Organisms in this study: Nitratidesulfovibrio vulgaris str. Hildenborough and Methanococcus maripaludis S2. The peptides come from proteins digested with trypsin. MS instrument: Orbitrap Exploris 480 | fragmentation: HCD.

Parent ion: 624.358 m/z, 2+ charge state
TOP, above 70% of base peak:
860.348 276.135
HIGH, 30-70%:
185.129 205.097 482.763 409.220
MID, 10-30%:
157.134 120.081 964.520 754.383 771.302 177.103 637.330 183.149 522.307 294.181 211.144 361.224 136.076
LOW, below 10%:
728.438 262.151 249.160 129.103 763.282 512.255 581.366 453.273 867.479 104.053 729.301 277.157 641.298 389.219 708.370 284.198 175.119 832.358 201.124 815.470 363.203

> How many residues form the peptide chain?
11 residues long.

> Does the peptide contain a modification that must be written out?
The answer is no.

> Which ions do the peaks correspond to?
imm M 104.053
imm F 120.081
a2 157.134
b2 185.129
b3 284.198
internal KFS 363.203
internal PILE 453.273
y8(2+) 482.763
y4 512.255
internal PILEK 581.366
y5 641.298
internal PILEKF 728.438
y6 754.383
y8 964.520

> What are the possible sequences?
{"AIVPILEKFSM": "secure, 99%"}

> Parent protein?
Phosphoesterase, RecJ-like:RNA binding S1:OB-fold nucleic acid binding domain Related protein (MMP1314, Q6LXN5, Methanococcus maripaludis), residues 386 to 396.

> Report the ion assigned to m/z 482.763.
The ion y8(2+) gives the peak at m/z 482.763; it corresponds to the last 8 residues (PILEKFSM), charge 2+.

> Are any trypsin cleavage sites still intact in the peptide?
1; cleavage was missed after K8.

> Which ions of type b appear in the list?
b2 and b3.